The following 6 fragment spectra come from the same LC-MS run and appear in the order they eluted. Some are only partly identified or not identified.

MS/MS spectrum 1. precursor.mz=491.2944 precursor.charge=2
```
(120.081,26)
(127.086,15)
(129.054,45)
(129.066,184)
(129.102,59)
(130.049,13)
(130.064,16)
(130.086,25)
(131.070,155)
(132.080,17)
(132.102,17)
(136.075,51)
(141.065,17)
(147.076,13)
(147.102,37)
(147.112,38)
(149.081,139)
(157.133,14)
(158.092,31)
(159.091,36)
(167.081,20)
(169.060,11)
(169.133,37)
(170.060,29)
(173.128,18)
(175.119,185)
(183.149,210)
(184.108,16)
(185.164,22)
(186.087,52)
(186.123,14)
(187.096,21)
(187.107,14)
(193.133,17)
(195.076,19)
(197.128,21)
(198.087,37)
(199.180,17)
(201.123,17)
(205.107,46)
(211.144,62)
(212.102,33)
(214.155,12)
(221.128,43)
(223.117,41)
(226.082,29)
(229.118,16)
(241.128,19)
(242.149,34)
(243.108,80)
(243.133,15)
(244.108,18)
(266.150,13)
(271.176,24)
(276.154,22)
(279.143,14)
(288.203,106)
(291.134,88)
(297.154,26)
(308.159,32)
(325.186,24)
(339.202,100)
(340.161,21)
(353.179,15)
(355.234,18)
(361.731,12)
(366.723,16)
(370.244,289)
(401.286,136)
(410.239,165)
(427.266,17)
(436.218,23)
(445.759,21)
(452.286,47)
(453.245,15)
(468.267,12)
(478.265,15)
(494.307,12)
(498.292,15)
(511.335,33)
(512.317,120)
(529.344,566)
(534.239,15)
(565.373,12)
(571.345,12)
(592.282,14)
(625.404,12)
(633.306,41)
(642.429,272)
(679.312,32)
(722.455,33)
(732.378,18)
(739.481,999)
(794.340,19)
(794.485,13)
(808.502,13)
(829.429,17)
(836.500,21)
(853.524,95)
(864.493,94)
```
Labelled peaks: 175.12: y1, 288.20: y2, 401.29: y3, 529.34: y4, 642.43: y5, 739.48: y6, 370.24: y6++, 853.52: y7, 427.27: y7++, 129.07: b2, 243.11: b3, 340.16: b4, 453.25: b5, 158.09: y1-NH3, 271.18: y2-NH3, 511.34: y4-H2O, 512.32: y4-NH3, 625.40: y5-NH3, 722.46: y6-NH3, 361.73: y6-NH3++, 836.50: y7-NH3, 226.08: b3-NH3, 436.22: b5-NH3, 183.15: int PI-CO, 184.11: int NP-CO, 186.09: int AN, 211.14: int PI, 212.10: int NP, 214.16: int IQ-CO, 242.15: int IQ, 325.19: int NPI, 339.20: int PIQ, 355.23: int IQI, 452.29: int PIQI, 565.37: int PIQII
Shortlist:
1. GANPIQIIR: 0.99
Bond coverage: 7 of 8 | Observed mass: 980.574 Da | Specificity: one end was not made by the enzyme | Order not shown by the fragments: G1-A2

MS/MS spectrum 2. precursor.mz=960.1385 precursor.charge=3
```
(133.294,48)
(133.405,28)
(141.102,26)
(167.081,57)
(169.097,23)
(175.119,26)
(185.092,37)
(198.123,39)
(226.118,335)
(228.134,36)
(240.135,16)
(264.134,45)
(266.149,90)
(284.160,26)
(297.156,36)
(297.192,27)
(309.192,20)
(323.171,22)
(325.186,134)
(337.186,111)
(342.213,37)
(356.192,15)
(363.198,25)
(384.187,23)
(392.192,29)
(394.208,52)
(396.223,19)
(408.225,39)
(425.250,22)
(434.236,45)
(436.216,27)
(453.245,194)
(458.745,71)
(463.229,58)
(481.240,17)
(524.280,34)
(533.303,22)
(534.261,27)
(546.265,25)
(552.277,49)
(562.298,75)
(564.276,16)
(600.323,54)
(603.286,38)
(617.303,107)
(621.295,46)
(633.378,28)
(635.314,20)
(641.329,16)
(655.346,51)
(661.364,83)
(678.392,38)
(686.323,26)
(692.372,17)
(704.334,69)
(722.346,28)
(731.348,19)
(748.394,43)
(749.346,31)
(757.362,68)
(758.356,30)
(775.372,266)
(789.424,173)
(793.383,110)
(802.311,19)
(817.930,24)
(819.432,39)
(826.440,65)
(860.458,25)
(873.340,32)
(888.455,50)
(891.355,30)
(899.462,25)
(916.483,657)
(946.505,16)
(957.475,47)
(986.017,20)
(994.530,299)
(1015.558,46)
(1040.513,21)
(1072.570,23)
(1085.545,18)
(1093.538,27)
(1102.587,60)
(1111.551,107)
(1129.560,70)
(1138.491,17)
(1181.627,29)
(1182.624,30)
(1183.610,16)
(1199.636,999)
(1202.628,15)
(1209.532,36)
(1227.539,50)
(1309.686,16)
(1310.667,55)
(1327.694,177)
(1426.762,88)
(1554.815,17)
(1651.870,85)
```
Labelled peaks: 175.12: y1, 363.20: y3, 434.24: y4, 533.30: y5, 661.36: y6, 748.39: y7, 819.43: y8, 916.48: y9, 458.75: y9++, 1015.56: y10, 1102.59: y11, 1199.64: y12, 600.32: y12++, 1327.69: y13, 1426.76: y14, 1554.82: y15, 1651.87: y16, 826.44: y16++, 994.53: y20++, 891.36: b9, 1227.54: b13, 899.46: y9-NH3, 1181.63: y12-H2O, 1309.69: y13-H2O, 1310.67: y13-NH3, 655.35: y13-H2O++, 817.93: y16-NH3++, 986.02: y20-NH3++, 436.22: b5-H3PO4, 564.28: b6-H3PO4, 635.31: b7-H3PO4, 722.35: b8-H3PO4, 802.31: b8-H2O, 793.38: b9-H3PO4, 873.34: b9-H2O, 1138.49: b12-H2O, 1129.56: b13-H3PO4, 1209.53: b13-H2O, 141.10: int AP-CO, 167.08: int PS-H2O, 169.10: int AP, 185.09: int PS, 198.12: int PQ-CO, 226.12: int PQ, 228.13: int QV, 240.14: int PAA, 266.15: int APP, 284.16: int PSV, 297.16: int PQA, 323.17: int PPQ, 325.19: int PQV, 337.19: int APPA, 356.19: int QVQ, 384.19: int PQAS, 394.21: int PPQA, 396.22: int APQV, 453.25: int PQVQ, 481.24: int PPQAS, 552.28: int PPQASA, 562.30: int PPAAPQ, 1182.62: y12-H2O isotope
Shortlist:
1. ATS(+79.97)PPQASAPPAAPQVQPSVPASQVASTR: 0.90
2. AT(+79.97)SPPQASAPPAAPQVQPSVPASQVASTR: 0.05
Same sequence; the site is what is uncertain.
Bond coverage: 16 of 28 | Observed mass: 2877.394 Da | Order not shown by the fragments: A1-A9, P10-A13, S27-T28

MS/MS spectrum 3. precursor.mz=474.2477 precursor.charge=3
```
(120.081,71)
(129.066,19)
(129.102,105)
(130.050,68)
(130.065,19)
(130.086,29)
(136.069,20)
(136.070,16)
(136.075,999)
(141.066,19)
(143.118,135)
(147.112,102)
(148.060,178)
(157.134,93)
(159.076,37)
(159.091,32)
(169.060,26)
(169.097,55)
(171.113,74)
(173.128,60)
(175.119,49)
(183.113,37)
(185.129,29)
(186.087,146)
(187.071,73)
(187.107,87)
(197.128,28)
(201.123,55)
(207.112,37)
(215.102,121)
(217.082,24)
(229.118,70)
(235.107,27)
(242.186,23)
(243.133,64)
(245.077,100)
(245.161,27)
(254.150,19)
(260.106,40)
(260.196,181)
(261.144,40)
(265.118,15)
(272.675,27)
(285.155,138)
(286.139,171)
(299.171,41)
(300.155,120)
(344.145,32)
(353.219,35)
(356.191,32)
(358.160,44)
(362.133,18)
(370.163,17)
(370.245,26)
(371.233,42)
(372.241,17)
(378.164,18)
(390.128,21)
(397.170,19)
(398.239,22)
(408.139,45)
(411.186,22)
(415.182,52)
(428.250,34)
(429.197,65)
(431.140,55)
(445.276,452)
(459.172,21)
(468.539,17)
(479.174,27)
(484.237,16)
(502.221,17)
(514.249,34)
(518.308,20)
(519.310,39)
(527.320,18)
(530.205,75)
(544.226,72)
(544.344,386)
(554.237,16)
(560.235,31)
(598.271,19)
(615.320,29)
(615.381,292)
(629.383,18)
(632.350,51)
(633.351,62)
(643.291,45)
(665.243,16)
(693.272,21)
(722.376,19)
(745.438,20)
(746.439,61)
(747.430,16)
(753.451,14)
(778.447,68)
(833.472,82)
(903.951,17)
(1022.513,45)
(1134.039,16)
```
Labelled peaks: 147.11: y1, 260.20: y2, 445.28: y4, 544.34: y5, 272.68: y5++, 615.38: y6, 778.45: y7, 1022.51: y9, 215.10: b2, 286.14: b3, 514.25: b5, 643.29: b6, 129.10: y1-H2O, 130.09: y1-NH3, 242.19: y2-H2O, 370.25: y3-H2O, 428.25: y4-NH3, 527.32: y5-NH3, 187.11: a2, 143.12: int AV-CO, 157.13: int AI-CO, 159.08: int DA-CO, 171.11: int AV, 185.13: int AI, 186.09: int GQ, 187.07: int DA, 201.12: int ID-CO, 207.11: int YA-CO, 217.08: int DE-CO, 229.12: int ID, 235.11: int YA, 245.08: int DE, 285.16: int VGQ, 299.17: int GQL, 300.16: int DAI, 356.19: int AVGQ, 358.16: int IDE, 390.13: int DEY-H2O, 398.24: int VGQL, 408.14: int DEY, 415.18: int DAID, 429.20: int AIDE, 479.17: int DEYA, 136.08: imm(Y)
Shortlist:
1. VDAIDEYAVGQLK: 0.99
Bond coverage: 10 of 12 | Observed mass: 1419.721 Da | Specificity: one end was not made by the enzyme | Order not shown by the fragments: V1-D2, G10-Q11

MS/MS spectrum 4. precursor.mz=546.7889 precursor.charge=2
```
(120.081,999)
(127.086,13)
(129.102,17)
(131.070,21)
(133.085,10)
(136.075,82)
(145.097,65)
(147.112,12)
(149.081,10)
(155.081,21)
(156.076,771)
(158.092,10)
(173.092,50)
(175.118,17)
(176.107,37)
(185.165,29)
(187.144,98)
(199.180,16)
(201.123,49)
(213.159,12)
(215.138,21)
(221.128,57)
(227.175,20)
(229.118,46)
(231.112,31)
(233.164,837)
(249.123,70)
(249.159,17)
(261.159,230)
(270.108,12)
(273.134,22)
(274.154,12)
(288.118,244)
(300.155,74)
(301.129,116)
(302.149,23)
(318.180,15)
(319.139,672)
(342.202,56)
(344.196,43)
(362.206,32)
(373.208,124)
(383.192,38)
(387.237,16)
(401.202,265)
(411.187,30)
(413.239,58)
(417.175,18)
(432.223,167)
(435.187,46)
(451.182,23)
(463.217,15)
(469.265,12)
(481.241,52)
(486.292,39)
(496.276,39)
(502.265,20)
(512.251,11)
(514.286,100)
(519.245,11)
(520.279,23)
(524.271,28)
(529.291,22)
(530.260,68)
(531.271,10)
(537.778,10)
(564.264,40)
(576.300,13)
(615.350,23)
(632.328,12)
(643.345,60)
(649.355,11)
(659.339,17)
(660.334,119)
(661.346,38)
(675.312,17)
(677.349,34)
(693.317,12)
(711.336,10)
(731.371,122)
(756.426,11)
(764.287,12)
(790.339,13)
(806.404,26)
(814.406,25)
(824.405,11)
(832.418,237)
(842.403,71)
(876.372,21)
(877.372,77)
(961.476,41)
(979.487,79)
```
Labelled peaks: 156.08: y1, 319.14: y2, 432.22: y3, 660.33: y5, 731.37: y6, 832.42: y7, 979.49: y8, 261.16: b2, 362.21: b3, 301.13: y2-H2O, 814.41: y7-H2O, 961.48: y8-H2O, 481.24: y8-H2O++, 344.20: b3-H2O, 530.26: b5-H2O, 643.35: b6-H2O, 756.43: b7-H2O, 233.16: a2, 537.78: parent-H2O++, 145.10: int TA-CO, 155.08: int TA-H2O, 173.09: int TA, 199.18: int II-CO, 201.12: int DI-CO, 221.13: int FT-CO, 227.18: int II, 229.12: int DI, 231.11: int FT-H2O, 249.12: int FT, 270.11: int TAD-H2O, 288.12: int TAD, 300.16: int ADI, 342.20: int DII, 401.20: int TADI, 413.24: int ADII, 435.19: int FTAD, 120.08: imm(F), 136.08: imm(Y)
Shortlist:
1. IFTADIIYH: 0.99
Bond coverage: 7 of 8 | Observed mass: 1091.563 Da | Specificity: one end was not made by the enzyme | Order not shown by the fragments: D5-I6

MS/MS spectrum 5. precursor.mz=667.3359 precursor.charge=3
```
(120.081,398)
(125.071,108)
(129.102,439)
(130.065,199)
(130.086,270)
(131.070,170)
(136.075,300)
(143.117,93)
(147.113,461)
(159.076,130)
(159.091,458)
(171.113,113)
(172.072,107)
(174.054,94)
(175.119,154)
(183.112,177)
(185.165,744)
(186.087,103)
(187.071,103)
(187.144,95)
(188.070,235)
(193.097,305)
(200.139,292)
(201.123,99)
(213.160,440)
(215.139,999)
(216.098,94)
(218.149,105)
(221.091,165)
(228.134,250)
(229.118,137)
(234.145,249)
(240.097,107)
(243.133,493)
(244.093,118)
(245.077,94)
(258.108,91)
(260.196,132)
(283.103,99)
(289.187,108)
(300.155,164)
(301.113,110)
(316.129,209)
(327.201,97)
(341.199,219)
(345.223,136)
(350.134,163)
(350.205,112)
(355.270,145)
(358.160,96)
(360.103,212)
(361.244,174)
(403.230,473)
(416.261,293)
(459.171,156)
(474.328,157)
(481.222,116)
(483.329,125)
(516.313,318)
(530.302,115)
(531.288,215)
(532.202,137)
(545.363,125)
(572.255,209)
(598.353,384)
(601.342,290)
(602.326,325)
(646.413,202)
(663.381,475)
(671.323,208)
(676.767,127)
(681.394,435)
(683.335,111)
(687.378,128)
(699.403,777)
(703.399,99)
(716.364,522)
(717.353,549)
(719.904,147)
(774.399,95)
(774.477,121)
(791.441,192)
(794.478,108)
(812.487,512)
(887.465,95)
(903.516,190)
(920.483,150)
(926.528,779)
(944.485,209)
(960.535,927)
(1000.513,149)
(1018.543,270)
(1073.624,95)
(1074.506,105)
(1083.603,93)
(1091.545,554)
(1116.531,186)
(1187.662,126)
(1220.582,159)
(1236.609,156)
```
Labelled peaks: 175.12: y1, 345.22: y3, 416.26: y4, 531.29: y5, 602.33: y6, 717.35: y7, 887.47: y9, 944.49: y10, 213.16: b2, 671.32: b6, 185.17: a2
Shortlist:
1. VIVDDEITNGGGLDAN(+0.98)AGLR: 0.60
2. VIVDDEITN(+0.98)GGGLDANAGLR: 0.25
Same sequence; the site is what is uncertain.
Observed mass: 1998.986 Da

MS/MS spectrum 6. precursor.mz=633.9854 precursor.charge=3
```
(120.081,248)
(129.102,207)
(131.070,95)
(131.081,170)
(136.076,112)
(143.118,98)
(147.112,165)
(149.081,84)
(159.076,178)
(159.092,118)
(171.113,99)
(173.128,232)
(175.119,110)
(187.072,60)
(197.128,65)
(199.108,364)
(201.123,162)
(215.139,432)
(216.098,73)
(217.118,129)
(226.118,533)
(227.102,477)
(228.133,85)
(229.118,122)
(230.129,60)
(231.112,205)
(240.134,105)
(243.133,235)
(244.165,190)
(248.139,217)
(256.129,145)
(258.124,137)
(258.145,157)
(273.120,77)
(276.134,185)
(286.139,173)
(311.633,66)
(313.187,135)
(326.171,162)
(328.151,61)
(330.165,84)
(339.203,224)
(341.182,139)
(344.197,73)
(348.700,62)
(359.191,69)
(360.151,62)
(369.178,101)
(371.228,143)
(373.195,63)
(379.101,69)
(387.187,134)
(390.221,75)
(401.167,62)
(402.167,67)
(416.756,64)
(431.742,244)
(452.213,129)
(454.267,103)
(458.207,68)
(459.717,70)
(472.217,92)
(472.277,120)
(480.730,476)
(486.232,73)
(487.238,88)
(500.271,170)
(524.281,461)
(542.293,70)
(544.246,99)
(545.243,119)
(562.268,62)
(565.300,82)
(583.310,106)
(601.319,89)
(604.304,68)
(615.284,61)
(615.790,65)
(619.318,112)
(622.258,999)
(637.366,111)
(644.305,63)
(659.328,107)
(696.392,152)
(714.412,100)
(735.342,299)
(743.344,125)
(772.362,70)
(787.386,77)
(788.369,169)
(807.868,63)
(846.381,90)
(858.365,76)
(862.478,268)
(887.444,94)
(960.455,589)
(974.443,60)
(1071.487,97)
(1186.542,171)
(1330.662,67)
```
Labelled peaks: 147.11: y1, 244.17: y2, 622.26: y5, 311.63: y5++, 735.34: y6, 960.46: y8, 480.73: y8++, 1186.54: y10, 644.31: y11++, 243.13: b2, 330.17: b3, 387.19: b4, 500.27: b5, 129.10: y1-H2O, 313.19: y3-H3PO4, 524.28: y5-H3PO4, 637.37: y6-H3PO4, 846.38: y7-NH3, 862.48: y8-H3PO4, 431.74: y8-H3PO4++, 472.22: y8-NH3++, 1071.49: y9-H2O, 369.18: b4-H2O, 696.39: b7-H2O, 215.14: a2, 359.19: a4, 472.28: a5, 143.12: int GI-CO, 171.11: int GI, 199.11: int TP, 226.12: int PQ, 227.10: int PE, 240.13: int SGI-H2O, 258.15: int SGI, 328.15: int TPE, 339.20: int PQI, 371.23: int SGIL, 379.10: int PNS(+79.97), 452.21: int PEPQ, 565.30: int PEPQI
Shortlist:
1. LESGILTPEPQIPNS(+79.97)PK: 0.98
Bond coverage: 11 of 16 | Observed mass: 1898.934 Da | Order not shown by the fragments: L1-E2, P8-E9, P10-Q11, P13-S15

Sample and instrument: The sample is from Marchantia polymorpha. Cleavage enzyme: trypsin. Measured on Orbitrap Exploris 480 (HCD).